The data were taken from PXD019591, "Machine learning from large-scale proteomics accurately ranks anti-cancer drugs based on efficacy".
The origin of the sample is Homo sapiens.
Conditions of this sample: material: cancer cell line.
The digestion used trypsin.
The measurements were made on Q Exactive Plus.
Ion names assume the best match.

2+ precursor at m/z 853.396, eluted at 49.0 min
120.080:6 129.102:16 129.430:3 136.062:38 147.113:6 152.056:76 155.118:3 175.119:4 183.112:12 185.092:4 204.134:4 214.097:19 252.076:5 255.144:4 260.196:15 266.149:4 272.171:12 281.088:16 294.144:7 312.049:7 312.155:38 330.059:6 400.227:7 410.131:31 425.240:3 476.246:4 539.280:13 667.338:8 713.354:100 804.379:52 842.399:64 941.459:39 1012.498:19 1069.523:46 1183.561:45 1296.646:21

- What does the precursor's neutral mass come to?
  By the relation M = (m/z − 1.00728) × 2, M is 1704.777 Da.

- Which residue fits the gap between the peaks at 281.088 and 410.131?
  The spacing of 129.043 matches glutamate (E), whose residue mass is 129.043.

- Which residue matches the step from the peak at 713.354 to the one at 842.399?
  The gap amounts to 129.045; the matching residue is glutamate (E) at residue mass 129.043.

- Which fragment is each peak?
    175.12 y(1)
  183.11 b(2)-98
  185.09 internal-PS
  255.14 y(2)-17
  272.17 y(2)
  281.09 b(2)
  312.16 b(3)-98
  400.23 y(4)
  410.13 b(3)
  425.24 b(4)-98
  539.28 b(5)-98
  667.34 b(7)-98
  713.35 y(7)
  842.40 y(8)
  941.46 y(9)
  1012.50 y(10)
  1069.52 y(11)
  1183.56 y(12)
  1296.65 y(13)

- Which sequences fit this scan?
  1. S[Phospho]LELNGAVEPSEGAPR - high

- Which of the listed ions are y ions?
  y1, y2, y4, y7, y8, y9, y10, y11, y12 and y13.

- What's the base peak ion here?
  The identity of the m/z 713.354 peak is y(7): the last 7 residues (PSEGAPR), charge 1+.